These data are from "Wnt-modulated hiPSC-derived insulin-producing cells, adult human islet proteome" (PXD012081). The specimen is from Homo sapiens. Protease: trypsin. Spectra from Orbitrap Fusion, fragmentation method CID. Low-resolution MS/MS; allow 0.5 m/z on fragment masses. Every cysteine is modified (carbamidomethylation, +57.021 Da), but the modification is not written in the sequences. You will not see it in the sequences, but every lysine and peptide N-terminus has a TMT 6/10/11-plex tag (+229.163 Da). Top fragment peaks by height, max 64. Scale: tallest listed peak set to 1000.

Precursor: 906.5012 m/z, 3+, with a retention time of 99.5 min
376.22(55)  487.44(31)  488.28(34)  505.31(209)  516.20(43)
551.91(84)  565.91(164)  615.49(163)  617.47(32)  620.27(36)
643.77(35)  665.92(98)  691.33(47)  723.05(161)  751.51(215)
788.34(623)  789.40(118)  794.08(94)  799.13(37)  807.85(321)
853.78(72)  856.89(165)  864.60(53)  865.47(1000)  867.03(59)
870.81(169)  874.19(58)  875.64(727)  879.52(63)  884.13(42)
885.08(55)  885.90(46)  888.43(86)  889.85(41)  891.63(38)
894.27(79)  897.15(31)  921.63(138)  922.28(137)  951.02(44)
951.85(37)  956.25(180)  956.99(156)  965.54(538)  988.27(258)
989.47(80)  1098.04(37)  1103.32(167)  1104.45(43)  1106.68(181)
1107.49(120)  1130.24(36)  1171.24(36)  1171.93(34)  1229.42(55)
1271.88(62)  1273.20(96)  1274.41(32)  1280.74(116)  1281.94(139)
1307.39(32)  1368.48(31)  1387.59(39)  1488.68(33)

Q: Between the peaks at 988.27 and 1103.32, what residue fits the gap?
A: Gap of 115.05 observed, consistent with residue mass 115.03 for aspartate (D).

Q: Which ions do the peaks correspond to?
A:
| m/z | ion |
|---|---|
| 376.22 | y1+ |
| 505.31 | y2+ |
| 516.20 | b5++ |
| 565.91 | b6++ |
| 615.49 | b7++ |
| 620.27 | y3+ |
| 665.92 | b8++ |
| 691.33 | y4+ |
| 723.05 | b9++ |
| 751.51 | b10++ |
| 788.34 | y5+ |
| 789.40 | y5+ isotope |
| 794.08 | y13++ |
| 807.85 | b11++ |
| 856.89 | b12-NH3++ or b12-H2O++ |
| 865.47 | b12++ |
| 875.64 | y6+ |
| 921.63 | b13++ |
| 956.25 | b4-H2O+ or b14-H2O++ |
| 965.54 | b14++ |
| 988.27 | y7+ |
| 989.47 | y7+ isotope |
| 1098.04 | b17-H2O++ |
| 1103.32 | y8+ |
| 1104.45 | y8+ isotope |
| 1106.68 | y17-H2O++ or b17++ |
| 1229.42 | b7+ |
| 1387.59 | y11+ |
| 1488.68 | y12+ |

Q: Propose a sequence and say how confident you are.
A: EEEKGVVTNGLDLSPADEK, 0.99